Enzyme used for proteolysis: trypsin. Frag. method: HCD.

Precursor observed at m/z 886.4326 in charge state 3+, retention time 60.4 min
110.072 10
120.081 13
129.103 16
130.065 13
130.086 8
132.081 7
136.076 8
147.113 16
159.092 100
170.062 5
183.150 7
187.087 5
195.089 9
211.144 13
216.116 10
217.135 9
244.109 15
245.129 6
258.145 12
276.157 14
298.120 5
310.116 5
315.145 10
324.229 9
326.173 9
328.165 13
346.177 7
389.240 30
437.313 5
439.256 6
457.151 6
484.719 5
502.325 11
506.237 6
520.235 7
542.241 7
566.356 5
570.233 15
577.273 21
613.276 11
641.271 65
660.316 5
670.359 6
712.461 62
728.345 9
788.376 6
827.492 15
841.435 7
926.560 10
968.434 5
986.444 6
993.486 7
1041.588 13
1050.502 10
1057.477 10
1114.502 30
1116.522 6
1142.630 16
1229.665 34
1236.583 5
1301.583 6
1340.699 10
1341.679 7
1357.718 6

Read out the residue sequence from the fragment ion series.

With m/z 886.4326 and charge 3+, the precursor has a neutral mass of 2656.276 Da.

The y ladder begins at 19.018 (water plus a proton) and is read from the C-terminus:
y1 147.113: +128.095 = K
y2 276.157: +129.044 = E
y3 389.240: +113.083 = L/I
y4 502.325: +113.085 = L/I
y6 712.461: +210.136 = tentatively L/I + P, order unknown
y7 827.492: +115.031 = D
y8 926.560: +99.068 = V
y9 1041.588: +115.028 = D
y10 1142.630: +101.042 = T
y11 1229.665: +87.035 = S
y12 1357.718: +128.053 = Q
MH+ minus the last y ion: 1299.57 = a gap that this step does not resolve

Beginning at a proton (1.007), read the b ions from the N-terminus:
b2 195.089: +194.082 = tentatively G + H, order unknown
b3 310.116: +115.027 = D
b4 457.151: +147.035 = M(+15.99)
b5 570.233: +113.082 = L/I
b6 641.271: +71.038 = A
b ion 986.444: +345.173 = a gap that this step does not resolve
b ion 1057.477: +71.033 = A
b ion 1114.502: +57.025 = G

b 1114.502 plus y 1357.718 differs from the neutral mass plus two protons by 186.07 = W

The steps fix [194.082 Da]DM(ox)LA[345.173 Da]AGWQSTDVD[210.136 Da]LLEK, where a mass stands for residues that they leave open. Any L could be I.

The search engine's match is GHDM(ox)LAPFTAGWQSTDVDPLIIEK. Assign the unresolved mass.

- GH: calculated 194.080, observed 194.082
- PFT: calculated 345.169, observed 345.173
- PL: calculated 210.137, observed 210.136
Peptide mass: 2656.284 Da (calculated).

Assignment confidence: confident, 99%
Fragment assignments: 110.072 -> imm. H | 120.081 -> imm. F | 129.103 -> y_1-H2O | 130.086 -> y_1-NH3 | 147.113 -> y_1 | 159.092 -> imm. W | 183.150 -> internal PL-CO | 195.089 -> b_2 | 211.144 -> internal PL | 217.135 -> internal PF-CO | 244.109 -> internal GW | 245.129 -> internal PF | 258.145 -> y_2-H2O | 276.157 -> y_2 | 310.116 -> b_3 | 315.145 -> internal WQ | 324.229 -> internal PLI | 326.173 -> internal DPL | 328.165 -> internal PFT-H2O | 346.177 -> internal PFT | 389.240 -> y_3 | 437.313 -> internal PLII | 439.256 -> internal DPLI | 457.151 -> b_4 | 484.719 -> b_9-H2O^2 | 502.325 -> y_4 | 506.237 -> b_5-CH4SO | 520.235 -> b_10-H2O^2 | 542.241 -> a_5 | 566.356 -> internal PLIIE | 570.233 -> b_5 | 577.273 -> b_6-CH4SO | 613.276 -> a_6 | 641.271 -> b_6 | 660.316 -> internal PFTAGW | 670.359 -> y_12-H2O^2 | 712.461 -> y_6 | 827.492 -> y_7 | 926.560 -> y_8 | 968.434 -> b_9-H2O | 986.444 -> b_9 | 993.486 -> b_10-CH4SO | 1041.588 -> y_9 | 1050.502 -> b_11-CH4SO | 1057.477 -> b_10 | 1114.502 -> b_11 | 1142.630 -> y_10 | 1229.665 -> y_11 | 1236.583 -> b_12-CH4SO | 1340.699 -> y_12-NH3 | 1357.718 -> y_12